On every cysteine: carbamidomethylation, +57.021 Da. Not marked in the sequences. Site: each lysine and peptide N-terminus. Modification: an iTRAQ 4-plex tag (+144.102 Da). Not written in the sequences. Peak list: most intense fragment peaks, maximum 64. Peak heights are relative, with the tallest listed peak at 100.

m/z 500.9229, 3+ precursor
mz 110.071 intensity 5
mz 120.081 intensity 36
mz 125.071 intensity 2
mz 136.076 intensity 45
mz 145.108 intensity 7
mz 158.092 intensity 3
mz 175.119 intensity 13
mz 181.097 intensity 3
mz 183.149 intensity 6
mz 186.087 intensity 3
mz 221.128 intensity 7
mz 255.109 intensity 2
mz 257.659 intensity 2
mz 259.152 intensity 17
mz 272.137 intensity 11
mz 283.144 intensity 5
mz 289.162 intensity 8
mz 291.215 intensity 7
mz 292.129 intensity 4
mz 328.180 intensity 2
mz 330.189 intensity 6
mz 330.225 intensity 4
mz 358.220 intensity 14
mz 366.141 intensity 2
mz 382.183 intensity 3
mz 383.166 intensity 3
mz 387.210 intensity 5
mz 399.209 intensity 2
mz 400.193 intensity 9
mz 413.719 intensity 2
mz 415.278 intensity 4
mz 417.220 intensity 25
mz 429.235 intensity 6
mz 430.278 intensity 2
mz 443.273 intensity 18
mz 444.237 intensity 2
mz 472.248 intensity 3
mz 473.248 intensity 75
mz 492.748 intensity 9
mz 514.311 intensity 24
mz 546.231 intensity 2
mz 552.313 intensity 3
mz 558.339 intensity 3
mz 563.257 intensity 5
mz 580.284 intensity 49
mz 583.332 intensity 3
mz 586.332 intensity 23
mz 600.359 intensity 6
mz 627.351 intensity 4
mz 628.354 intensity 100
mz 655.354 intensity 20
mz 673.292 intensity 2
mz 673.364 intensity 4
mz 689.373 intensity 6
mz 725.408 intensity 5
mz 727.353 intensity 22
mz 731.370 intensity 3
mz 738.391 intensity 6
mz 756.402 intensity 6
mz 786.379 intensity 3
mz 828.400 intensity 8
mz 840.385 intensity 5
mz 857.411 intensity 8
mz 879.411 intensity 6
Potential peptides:
1) NVDLSTFYQNR (secure)
Formula: C63[13C]3H101N18[15N]O21 | Theoretical neutral mass: 1499.7490 Da | Error: -1.4 ppm | Intensity explained: 58% | Cleavages seen: 10 of 10 | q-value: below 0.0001 | Measured neutral mass: 1499.747 Da | Stretches of unproven order: none
Annotation:
immonium F: 120.081
immonium Y: 136.076
tag ion: 145.108
y1-NH3: 158.092
y1: 175.119
b1: 259.152
y2-NH3: 272.137
y2: 289.162
internal YQ: 292.129
a2: 330.225
b2: 358.220
y3-H2O: 399.209
y3-NH3: 400.193
y3: 417.220
b3: 473.248
a4: 558.339
y4-NH3: 563.257
y4: 580.284
b4: 586.332
b5-H2O: 655.354
b5: 673.364
y5: 727.353
b6-H2O: 756.402
y6: 828.400

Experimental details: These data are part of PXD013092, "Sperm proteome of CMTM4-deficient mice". The sample originates from Mus musculus. The sample: material: sperm; itraq mix: Cmtm4 knockout and wild type. The protease used was trypsin. Spectra were acquired on Q Exactive.